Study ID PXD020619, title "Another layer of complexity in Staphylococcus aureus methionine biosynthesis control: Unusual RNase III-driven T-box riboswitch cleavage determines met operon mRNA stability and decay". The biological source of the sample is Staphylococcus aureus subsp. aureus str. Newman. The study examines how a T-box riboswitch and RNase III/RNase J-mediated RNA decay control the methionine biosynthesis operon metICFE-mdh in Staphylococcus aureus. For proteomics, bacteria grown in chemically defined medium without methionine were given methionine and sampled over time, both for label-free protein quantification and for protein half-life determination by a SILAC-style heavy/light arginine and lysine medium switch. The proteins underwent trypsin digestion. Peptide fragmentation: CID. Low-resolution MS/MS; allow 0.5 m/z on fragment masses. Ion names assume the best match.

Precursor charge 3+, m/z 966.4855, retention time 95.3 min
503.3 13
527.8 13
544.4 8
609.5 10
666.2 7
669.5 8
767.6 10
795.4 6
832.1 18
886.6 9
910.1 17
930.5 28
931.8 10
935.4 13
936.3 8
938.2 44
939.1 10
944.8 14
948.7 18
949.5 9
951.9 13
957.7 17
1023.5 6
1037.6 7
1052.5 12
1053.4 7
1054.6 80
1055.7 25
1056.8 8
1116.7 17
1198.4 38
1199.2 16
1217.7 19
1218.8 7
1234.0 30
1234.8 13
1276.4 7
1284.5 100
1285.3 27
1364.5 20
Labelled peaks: y4 (544.4), y7 +NLD (886.6), y8 +A (957.7), y9 +P (1054.6), y9^2 (527.8), y10 +Y (1217.7), y10^2 (609.5), y16^2 (938.2), y19^2 +ELD (1116.7), y20^2 +Y (1198.4), y21^2 +A (1234.0), y22^2 +T (1284.5), y23^2 +C(cam) (1364.5), b4 (503.3), b5 +Y (666.2), b6 +E (795.4), b8 +LD (1023.5), b11^2 +GKE (669.5), y9-NH3 (1037.6), b13-H2O^2 (767.6), b14-H2O^2 (832.1), y18^2 or a9 (1052.5), y9+i (1055.7), y10+i (1218.8)
Candidate: (cam)-IC(cam)TAYELDGKEITEYPANLDQLKR, 85%
PTMs: carbamidomethylation on the N-terminus and carbamidomethylation on C2
Molecular formula: C126H201N33O43S
Mass error: +2.4 ppm
Bonds covered: 13 of 23
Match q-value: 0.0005
Source protein: Adenylosuccinate synthetase (purA, P65884)
Order taken from the database: L7-D8, G9-E11, I12-E14, N18-D20, Q21-R24